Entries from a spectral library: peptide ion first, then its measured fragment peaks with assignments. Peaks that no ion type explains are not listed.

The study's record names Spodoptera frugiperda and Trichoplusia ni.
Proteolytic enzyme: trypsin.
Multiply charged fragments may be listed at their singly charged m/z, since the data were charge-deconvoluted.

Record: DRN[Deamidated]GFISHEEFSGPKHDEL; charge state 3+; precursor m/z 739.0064
120.081 ... 3 (imm F)
226.155 ... 18 (internal PK)
243.134 ... 4 (y2-H2O)
245.077 ... 6 (internal DE)
253.093 ... 14 (internal HD)
267.108 ... 5 (internal HE)
283.176 ... 6 (internal GPK)
382.133 ... 7 (internal HDE)
513.233 ... 37 (y4)
563.258 ... 4 (a5)
584.755 ... 5 (b10-H2O^2)
591.255 ... 17 (b5)
676.341 ... 19 (a6)
704.339 ... 38 (b6)
763.379 ... 6 (a7)
773.356 ... 35 (b7-H2O)
791.367 ... 100 (b7)
795.400 ... 16 (y7)
882.425 ... 15 (y8)
900.435 ... 33 (a8)
910.416 ... 26 (b8-H2O)
928.422 ... 50 (b8)
1029.505 ... 21 (y9)
1057.471 ... 88 (b9)
1140.537 ... 6 (y10-H2O)
1158.541 ... 34 (y10)
1186.514 ... 79 (b10)
1269.596 ... 6 (y11-H2O)
1287.570 ... 16 (y11)
1822.832 ... 29 (b16-NH3)
1954.870 ... 66 (b17)
2083.926 ... 43 (b18)
Estimated confidence: 95%

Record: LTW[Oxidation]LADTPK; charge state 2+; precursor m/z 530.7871
129.102 ... 8 (y1-H2O)
130.086 ... 4 (y1-NH3)
147.113 ... 16 (y1)
187.144 ... 63 (a2)
197.129 ... 6 (b2-H2O)
215.140 ... 31 (b2)
226.155 ... 5 (y2-H2O)
244.165 ... 59 (y2)
276.133 ... 4 (internal TW[Oxidation]-CO)
286.119 ... 5 (internal TW[Oxidation]-H2O)
288.170 ... 33 (internal W[Oxidation]L-CO)
304.129 ... 14 (internal TW[Oxidation])
316.167 ... 6 (internal W[Oxidation]L)
345.213 ... 26 (y3)
399.206 ... 4 (b3-H2O)
414.715 ... 48 (y7-H2O^2)
415.217 ... 49 (y7-H2O^2 M+1)
417.214 ... 6 (b3)
423.724 ... 5 (y7^2)
460.243 ... 5 (y4)
644.361 ... 82 (y6)
828.430 ... 61 (y7-H2O)
846.439 ... 100 (y7)
929.471 ... 5 (y8-H2O)
947.482 ... 65 (y8)
Estimated confidence: 90%